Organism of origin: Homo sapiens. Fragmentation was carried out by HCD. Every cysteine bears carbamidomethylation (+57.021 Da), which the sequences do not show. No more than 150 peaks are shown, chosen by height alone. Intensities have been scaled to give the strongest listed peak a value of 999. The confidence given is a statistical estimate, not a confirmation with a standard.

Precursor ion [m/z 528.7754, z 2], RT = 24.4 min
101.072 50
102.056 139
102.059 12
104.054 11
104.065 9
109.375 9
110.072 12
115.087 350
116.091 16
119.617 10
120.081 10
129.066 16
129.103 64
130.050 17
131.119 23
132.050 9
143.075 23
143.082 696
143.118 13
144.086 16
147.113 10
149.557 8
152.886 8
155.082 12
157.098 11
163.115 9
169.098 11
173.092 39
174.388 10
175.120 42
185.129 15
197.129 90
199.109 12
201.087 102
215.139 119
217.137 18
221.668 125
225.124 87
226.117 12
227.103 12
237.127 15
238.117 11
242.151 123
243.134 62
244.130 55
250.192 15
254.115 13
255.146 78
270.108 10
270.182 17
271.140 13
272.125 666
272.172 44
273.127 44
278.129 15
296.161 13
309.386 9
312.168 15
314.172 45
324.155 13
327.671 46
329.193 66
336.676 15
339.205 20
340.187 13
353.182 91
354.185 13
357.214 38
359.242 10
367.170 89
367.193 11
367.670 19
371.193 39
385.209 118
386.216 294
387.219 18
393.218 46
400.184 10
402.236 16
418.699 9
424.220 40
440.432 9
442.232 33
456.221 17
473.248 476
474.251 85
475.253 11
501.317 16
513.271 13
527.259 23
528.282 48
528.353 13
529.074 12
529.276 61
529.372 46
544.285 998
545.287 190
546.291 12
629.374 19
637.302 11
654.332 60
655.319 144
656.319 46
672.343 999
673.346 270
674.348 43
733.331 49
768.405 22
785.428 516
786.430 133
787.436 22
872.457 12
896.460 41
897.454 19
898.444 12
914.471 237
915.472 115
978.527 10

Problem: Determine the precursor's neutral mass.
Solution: 1055.536 Da, which is the difference m/z − 1.00728 multiplied by 2.

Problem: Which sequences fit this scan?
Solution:
* AAELQASGGPR: 99%

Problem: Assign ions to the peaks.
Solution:
y1 +R 175.120
y2 +P 272.172
y3 +G 329.193
y4 +G 386.216
y5 +S 473.248
y5^2 237.127
y6 +A 544.285
y7 +Q 672.343
y7^2 336.676
y8 +L 785.428
y8^2 393.218
y9 +E 914.471
b2 +AA 143.082
b3 +E 272.125
b4 +L 385.209
b5 +Q 513.271
y2-17 255.146
y3-17 312.168
y5-17 456.221
y7-18 654.332
y7-17 655.319
y7-18^2 327.671
y8-17 768.405
y9-18 896.460
b3-18 254.115
a2 115.087
a3 244.130
a4 357.214
int GP 155.082
int AE-28 173.092
int AE 201.087
int EL-28 215.139
int EL-18 225.124
int LQ 242.151
int EL 243.134
int AEL-18 296.161
int AEL 314.172
int ELQ-18 353.182
int ELQ 371.193
int AELQ 442.232
imm(Q) 101.072
imm(E) 102.056
a2 iso1 116.091
b2 iso1 144.086
b3 iso1 273.127
int ELQ-18 iso1 354.185
y4 iso1 387.219
y5 iso1 474.251
y5 iso2 475.253
y6 iso1 545.287
y6 iso2 546.291
y7-17 iso1 656.319
y7 iso1 673.346
y7 iso2 674.348
y8 iso1 786.430
y8 iso2 787.436
y9 iso1 915.472

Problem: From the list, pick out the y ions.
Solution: y1, y2, y3, y4, y5, y6, y7, y8 and y9.